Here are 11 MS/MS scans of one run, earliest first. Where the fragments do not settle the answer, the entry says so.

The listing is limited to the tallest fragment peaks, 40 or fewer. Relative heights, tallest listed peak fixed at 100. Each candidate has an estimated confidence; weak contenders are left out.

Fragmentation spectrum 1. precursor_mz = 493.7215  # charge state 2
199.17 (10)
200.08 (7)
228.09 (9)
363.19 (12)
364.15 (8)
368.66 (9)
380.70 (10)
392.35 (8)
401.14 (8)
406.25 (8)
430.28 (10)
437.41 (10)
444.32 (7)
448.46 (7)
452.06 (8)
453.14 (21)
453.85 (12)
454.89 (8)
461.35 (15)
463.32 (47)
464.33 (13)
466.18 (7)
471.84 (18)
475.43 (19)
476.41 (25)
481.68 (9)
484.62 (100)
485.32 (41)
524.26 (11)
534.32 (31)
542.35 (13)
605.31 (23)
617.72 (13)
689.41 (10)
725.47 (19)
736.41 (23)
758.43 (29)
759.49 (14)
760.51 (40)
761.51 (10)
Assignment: YSMAAGGSSR 0.99
Specificity: one end was not made by the enzyme
Peaks accounted for: 406.25 [y4]; 453.14 [b4]; 463.32 [y5]; 464.33 [y5 isotope]; 484.62 [parent-H2O^2]; 524.26 [b5]; 534.32 [y6]; 605.31 [y7]; 725.47 [b8]; 736.41 [y8]

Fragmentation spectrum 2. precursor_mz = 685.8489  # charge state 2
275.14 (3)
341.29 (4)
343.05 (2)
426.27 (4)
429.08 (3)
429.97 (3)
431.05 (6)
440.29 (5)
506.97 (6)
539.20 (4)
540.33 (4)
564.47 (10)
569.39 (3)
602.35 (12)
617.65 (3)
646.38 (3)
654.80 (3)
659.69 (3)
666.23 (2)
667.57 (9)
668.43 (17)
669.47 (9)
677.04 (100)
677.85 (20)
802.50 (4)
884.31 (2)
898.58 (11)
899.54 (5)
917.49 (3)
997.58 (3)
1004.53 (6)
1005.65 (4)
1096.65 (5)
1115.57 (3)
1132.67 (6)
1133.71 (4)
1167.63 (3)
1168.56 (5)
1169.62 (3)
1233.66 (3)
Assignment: HTQSN[Deamidated]DTVLVAGK 0.98
Peaks accounted for: 275.14 [y3]; 426.27 [a4]; 666.23 [b6-H2O]; 677.04 [parent-H2O^2]; 802.50 [y8]; 884.31 [b8]; 917.49 [y9]; 997.58 [b9]; 1004.53 [y10]; 1005.65 [y10 isotope]; 1096.65 [b10]; 1115.57 [y11-NH3]; 1132.67 [y11]; 1133.71 [y11 isotope]; 1167.63 [b11]; 1233.66 [y12]

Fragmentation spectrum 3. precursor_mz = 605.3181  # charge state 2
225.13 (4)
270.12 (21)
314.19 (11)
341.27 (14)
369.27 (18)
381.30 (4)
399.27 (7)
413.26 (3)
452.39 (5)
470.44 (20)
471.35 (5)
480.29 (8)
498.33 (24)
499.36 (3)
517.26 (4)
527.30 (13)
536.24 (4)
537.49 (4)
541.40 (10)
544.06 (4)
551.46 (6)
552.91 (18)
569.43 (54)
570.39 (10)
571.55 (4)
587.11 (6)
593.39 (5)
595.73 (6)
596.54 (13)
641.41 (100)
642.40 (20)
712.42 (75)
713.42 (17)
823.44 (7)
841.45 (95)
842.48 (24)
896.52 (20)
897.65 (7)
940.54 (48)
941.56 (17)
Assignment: RIVQ[Deamidated]AAM[Oxidation]FEK 0.99
Peaks accounted for: 270.12 [b2]; 341.27 [a3]; 369.27 [b3]; 470.44 [a4]; 480.29 [b4-H2O]; 498.33 [b4]; 499.36 [b4 isotope]; 527.30 [y9^2]; 541.40 [a5]; 551.46 [b5-H2O]; 569.43 [b5]; 596.54 [parent-H2O^2]; 641.41 [y5]; 642.40 [y5 isotope]; 712.42 [y6]; 713.42 [y6 isotope]; 823.44 [y7-H2O]; 841.45 [y7]; 842.48 [y7 isotope]; 940.54 [y8]; 941.56 [y8 isotope]

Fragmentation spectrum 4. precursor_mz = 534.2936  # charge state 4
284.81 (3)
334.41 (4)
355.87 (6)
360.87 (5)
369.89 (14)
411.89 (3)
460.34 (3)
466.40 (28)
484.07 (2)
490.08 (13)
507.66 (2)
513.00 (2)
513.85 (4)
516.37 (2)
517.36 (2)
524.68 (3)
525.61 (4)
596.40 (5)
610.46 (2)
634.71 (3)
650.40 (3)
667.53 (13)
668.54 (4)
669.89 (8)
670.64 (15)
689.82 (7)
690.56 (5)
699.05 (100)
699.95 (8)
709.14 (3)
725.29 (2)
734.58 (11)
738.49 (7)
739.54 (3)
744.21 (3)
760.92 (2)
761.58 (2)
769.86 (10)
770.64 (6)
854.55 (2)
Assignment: KTLGPVAAPTEVHFVN[Deamidated]DLPK 0.65 or other 0.35
Peaks accounted for: 369.89 [b8^2]; 466.40 [y12^3]; 490.08 [y13^3]; 596.40 [b6]; 667.53 [b7]; 668.54 [b7 isotope]; 699.05 [y12^2]; 734.58 [y13^2]; 738.49 [b8]; 739.54 [b8 isotope]; 769.86 [y14^2]

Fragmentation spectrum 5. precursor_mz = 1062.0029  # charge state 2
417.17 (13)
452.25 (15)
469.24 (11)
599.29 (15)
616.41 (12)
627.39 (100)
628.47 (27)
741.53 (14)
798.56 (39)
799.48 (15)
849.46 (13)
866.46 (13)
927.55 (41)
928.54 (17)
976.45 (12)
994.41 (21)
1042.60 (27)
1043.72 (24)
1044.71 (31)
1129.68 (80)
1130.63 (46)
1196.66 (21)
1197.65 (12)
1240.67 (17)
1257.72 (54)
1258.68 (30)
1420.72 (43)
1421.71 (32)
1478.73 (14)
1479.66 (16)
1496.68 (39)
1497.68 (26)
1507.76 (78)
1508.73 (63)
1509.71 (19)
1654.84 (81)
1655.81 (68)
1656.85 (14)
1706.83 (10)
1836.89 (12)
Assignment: GPTNVFSYQSDEGNPLELR 0.99
Specificity: one end was not made by the enzyme
Peaks accounted for: 417.17 [y3]; 452.25 [b5-NH3]; 469.24 [b5]; 599.29 [b6-NH3]; 616.41 [b6]; 627.39 [y5]; 628.47 [y5 isotope]; 741.53 [y6]; 798.56 [y7]; 799.48 [y7 isotope]; 849.46 [b8-NH3]; 866.46 [b8]; 927.55 [y8]; 928.54 [y8 isotope]; 976.45 [b9-H2O]; 994.41 [b9]; 1042.60 [y9]; 1129.68 [y10]; 1130.63 [y10 isotope]; 1196.66 [b11]; 1197.65 [b11 isotope]; 1240.67 [y11-NH3]; 1257.72 [y11]; 1258.68 [y11 isotope]; 1420.72 [y12]; 1421.71 [y12 isotope]; 1478.73 [b14-H2O]; 1479.66 [b14-NH3]; 1496.68 [b14]; 1497.68 [b14 isotope]; 1507.76 [y13]; 1508.73 [y13 isotope]; 1654.84 [y14]; 1655.81 [y14 isotope]; 1706.83 [b16]

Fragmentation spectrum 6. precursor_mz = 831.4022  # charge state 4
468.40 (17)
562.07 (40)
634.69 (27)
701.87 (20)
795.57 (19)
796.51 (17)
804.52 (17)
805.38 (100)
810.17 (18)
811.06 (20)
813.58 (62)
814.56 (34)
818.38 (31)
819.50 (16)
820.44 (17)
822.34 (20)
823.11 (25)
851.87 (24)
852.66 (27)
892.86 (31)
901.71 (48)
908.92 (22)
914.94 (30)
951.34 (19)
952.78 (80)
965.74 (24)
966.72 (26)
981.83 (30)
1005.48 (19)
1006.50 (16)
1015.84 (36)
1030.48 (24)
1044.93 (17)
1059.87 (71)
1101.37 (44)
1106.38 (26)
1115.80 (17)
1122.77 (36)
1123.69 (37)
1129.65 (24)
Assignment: QVQELAEKN[Deamidated]GVDFDGAVVEGNPSDEIISYAK 0.70 or Q[Deamidated]VQELAEKNGVDFDGAVVEGNPSDEIISYAK 0.05 or other 0.25
Peaks accounted for for the first candidate: 468.40 [y4]; 562.07 [y10^2]; 811.06 [y15^2]; 851.87 [b16^2]; 901.71 [b17^2]; 951.34 [b18^2]; 1015.84 [b19^2]; 1101.37 [b21^2]; 1122.77 [y10]

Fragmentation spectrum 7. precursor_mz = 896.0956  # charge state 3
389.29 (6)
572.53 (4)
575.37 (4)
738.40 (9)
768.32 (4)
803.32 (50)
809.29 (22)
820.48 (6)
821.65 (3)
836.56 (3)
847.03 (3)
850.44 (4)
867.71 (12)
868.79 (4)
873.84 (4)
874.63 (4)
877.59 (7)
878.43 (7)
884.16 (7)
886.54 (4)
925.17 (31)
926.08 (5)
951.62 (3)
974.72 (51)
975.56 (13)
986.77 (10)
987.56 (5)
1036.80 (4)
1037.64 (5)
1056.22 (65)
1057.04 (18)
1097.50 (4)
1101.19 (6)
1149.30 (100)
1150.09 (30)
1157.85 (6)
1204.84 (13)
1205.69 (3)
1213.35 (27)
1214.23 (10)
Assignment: FLQWYVDEQVEEEESSDGVLKR isolated at M+1 0.90
Peaks accounted for: 389.29 [b3]; 572.53 [y5]; 575.37 [b4]; 738.40 [b5]; 803.32 [y14^2]; 809.29 [y20^3 or a6]; 820.48 [b6-NH3]; 821.65 [b6-NH3 isotope]; 867.71 [y15^2]; 925.17 [y16^2]; 974.72 [y17^2]; 1056.22 [y18^2]; 1149.30 [y19^2]; 1213.35 [y20^2]

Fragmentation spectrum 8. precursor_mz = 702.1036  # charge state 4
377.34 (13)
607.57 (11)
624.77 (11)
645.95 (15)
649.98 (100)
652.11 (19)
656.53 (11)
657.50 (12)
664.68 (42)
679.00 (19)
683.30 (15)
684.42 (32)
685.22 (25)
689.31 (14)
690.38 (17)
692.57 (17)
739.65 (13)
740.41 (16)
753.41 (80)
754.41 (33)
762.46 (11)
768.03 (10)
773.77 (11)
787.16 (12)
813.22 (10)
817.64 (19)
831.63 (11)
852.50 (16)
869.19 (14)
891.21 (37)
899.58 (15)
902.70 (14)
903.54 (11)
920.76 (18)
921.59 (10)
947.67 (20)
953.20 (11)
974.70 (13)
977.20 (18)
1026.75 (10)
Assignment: VATPANWPNNDFLGDQVIVPPPADEK isolated at M+1 0.85 or other 0.15
Peaks accounted for: 377.34 [y7^2]; 656.53 [y6]; 683.30 [y13^2]; 739.65 [y14^2]; 740.41 [b7]; 753.41 [y7]; 754.41 [y7 isotope]; 813.22 [y15^2]; 852.50 [y8]; 920.76 [b17^2]; 977.20 [b18^2]; 1026.75 [b19^2]

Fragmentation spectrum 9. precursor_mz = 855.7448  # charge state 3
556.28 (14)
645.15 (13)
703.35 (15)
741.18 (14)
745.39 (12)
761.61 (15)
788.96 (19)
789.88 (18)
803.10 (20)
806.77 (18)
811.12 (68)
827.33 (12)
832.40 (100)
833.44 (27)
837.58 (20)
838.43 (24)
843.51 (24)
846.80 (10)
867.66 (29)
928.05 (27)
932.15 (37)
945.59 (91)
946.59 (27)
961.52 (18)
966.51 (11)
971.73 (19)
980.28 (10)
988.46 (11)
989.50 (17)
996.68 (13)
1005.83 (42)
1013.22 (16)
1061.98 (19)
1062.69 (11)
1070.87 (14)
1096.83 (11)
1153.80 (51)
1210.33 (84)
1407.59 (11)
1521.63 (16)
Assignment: VEDVLFEESDDENVLSDEQLLK 0.90
Specificity: one end was not made by the enzyme
Peaks accounted for: 556.28 [b5]; 703.35 [b6]; 745.39 [y6]; 761.61 [b13^2]; 803.10 [y14^2]; 811.12 [b14^2]; 832.40 [y7 or b7]; 867.66 [y15^2 or b15^2]; 932.15 [y16^2]; 945.59 [y8]; 946.59 [y8 isotope]; 961.52 [b8]; 996.68 [y17-H2O^2]; 1005.83 [y17^2]; 1061.98 [y18^2]; 1096.83 [b19^2]; 1153.80 [b20^2]; 1210.33 [b21^2]; 1407.59 [b12]; 1521.63 [b13]

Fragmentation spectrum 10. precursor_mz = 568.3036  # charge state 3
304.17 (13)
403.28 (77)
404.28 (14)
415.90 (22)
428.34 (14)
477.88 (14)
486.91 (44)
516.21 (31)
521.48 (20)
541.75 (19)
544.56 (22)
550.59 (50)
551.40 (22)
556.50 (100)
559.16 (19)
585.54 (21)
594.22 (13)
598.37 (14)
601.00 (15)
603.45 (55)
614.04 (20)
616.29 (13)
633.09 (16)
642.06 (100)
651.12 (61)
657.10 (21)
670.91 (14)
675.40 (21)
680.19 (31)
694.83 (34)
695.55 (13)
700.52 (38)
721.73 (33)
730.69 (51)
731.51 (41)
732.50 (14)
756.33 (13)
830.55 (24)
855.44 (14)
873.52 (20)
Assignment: N[Deamidated]GATGTIGTVVQSLVER 0.90
Peaks accounted for: 304.17 [y2]; 403.28 [y3]; 404.28 [y3 isotope]; 415.90 [y7^2]; 428.34 [b10-H2O^2]; 477.88 [b11-H2O^2]; 486.91 [b11^2]; 516.21 [y9^2 or y4]; 544.56 [y10^2]; 598.37 [b7-H2O]; 601.00 [y11^2]; 603.45 [y5]; 616.29 [b7]; 642.06 [b14-H2O^2]; 651.12 [b14^2]; 680.19 [y13^2]; 700.52 [b15^2]; 730.69 [y14^2]; 731.51 [y6]; 732.50 [y6 isotope]; 830.55 [y7]; 873.52 [b10]

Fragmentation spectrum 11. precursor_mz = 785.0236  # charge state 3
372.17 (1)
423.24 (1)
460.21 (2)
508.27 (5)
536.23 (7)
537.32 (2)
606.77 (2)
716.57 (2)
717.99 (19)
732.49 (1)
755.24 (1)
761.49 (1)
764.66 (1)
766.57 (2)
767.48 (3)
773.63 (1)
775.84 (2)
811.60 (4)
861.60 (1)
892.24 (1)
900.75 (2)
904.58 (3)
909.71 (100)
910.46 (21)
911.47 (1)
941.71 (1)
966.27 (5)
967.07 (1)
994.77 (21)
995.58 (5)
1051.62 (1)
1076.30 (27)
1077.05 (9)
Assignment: AMYGLPVGGGFHN[Deamidated]GASAWDWMK 0.45 or other 0.55
Peaks accounted for: 508.27 [a5]; 536.23 [b5]; 537.32 [b5 isotope]; 717.99 [y20^3]; 811.60 [y15^2]; 909.71 [y17^2]; 966.27 [y18^2]; 994.77 [y19^2]; 1076.30 [y20^2]

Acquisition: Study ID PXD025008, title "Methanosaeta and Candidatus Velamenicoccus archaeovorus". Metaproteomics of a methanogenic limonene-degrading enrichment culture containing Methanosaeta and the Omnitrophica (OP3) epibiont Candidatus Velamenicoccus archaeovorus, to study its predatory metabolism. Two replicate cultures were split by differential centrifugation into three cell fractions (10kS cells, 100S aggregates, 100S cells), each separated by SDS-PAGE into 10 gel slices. Experimental condition: run type: fraction series; organism: Methanosaeta and Candidatus Velamenicoccus archaeovorus (enrichment culture); material: cells; medium: methanogenic medium with limonene as carbon source; fraction: gel slice 10. The enzyme used for digestion was trypsin. The measurements used LTQ Orbitrap Velos as the mass spectrometer and CID for fragmentation. Low-resolution MS/MS; allow 0.5 m/z on fragment masses.